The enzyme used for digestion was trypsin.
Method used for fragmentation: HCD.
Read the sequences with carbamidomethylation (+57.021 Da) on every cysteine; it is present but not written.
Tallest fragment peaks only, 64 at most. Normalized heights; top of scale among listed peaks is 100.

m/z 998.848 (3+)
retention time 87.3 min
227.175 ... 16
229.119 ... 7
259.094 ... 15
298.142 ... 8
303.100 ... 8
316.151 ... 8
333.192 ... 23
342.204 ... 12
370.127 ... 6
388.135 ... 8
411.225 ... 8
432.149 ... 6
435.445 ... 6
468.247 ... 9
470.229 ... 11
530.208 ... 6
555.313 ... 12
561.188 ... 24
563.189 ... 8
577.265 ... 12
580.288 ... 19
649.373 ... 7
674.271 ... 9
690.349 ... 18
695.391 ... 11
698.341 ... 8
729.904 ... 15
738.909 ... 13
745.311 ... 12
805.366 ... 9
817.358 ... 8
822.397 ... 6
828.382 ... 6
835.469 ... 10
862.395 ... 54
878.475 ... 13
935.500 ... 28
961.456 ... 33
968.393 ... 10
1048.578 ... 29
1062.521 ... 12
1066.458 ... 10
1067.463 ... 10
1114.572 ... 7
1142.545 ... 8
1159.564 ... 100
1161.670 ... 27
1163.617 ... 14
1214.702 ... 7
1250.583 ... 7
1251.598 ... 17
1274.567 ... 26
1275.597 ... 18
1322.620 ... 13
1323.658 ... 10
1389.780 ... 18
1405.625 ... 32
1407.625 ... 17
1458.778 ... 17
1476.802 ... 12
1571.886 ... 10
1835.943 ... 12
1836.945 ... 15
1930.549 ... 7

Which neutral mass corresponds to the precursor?
Multiplying (m/z − 1.00728) by 3 gives a neutral mass of 2993.522 Da.

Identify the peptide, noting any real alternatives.
LLDNVSVHGILLDSIMDPTVGDLDEWK
Confidence: 0.99
Close rivals: -

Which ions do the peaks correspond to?
333.192  y2
577.265  y4
690.349  y5
805.366  y6
862.395  y7
961.456  y8
1062.521  y9
1159.564  y10
580.288  y10++
1274.567  y11
1405.625  y12
227.175  b2
342.204  b3
555.313  b5
878.475  b8
935.500  b9
468.247  b9++
1048.578  b10
1161.670  b11
1389.780  b13
695.391  b13++
1476.802  b14
738.909  b14++
1835.943  b17
1142.545  y10-NH3
1458.778  b14-H2O
729.904  b14-H2O++
1571.886  b15-H2O
229.119  internal LD
298.142  internal LDS-H2O
316.151  internal LDS
470.229  internal PTVGD
1836.945  b17 isotope

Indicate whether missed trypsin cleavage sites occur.
None.

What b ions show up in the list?
b2, b3, b5, b8, b9, b10, b11, b13, b14 and b17.